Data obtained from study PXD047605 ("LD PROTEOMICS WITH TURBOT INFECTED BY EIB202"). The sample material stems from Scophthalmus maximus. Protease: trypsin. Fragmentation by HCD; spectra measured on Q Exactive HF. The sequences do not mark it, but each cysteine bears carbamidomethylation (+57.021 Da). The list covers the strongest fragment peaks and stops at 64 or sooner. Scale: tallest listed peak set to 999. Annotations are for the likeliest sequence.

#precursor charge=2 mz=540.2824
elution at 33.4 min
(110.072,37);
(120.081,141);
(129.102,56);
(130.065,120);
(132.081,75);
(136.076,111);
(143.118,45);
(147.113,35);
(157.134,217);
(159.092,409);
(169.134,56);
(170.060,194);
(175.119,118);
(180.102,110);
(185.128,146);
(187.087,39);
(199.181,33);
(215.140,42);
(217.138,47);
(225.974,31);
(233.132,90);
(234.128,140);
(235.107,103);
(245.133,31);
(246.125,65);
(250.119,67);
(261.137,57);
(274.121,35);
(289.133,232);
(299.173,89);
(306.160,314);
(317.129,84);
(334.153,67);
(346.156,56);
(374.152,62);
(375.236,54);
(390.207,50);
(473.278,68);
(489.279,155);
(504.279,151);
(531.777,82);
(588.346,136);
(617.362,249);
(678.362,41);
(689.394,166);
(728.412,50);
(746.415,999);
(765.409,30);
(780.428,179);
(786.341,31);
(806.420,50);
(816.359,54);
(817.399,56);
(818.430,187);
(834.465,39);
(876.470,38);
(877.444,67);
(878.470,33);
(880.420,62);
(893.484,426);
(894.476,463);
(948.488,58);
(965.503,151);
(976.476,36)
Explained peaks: 120.081 = Imm-F; 159.092 = Imm-W; 175.119 = y1; 306.160 = a2; 334.153 = b2; 390.207 = y3; 489.279 = y4; 531.777 = p-17(2+); 588.346 = y5; 689.394 = y6; 728.412 = y7-18; 746.415 = y7; 893.484 = y8
Peptide: WFGTVVNTR
Assignment confidence: 90%
PTMs: none; Cleavages seen: 7 of 8; Neutral mass: 1078.550 Da
Probably mixed in: LANYLETVR, charge 2, m/z 539.80; its peaks: 185.128 = b2; 299.173 = b3; 375.236 = y3; 504.279 = y4; 617.362 = y5; 780.428 = y6; 965.503 = y8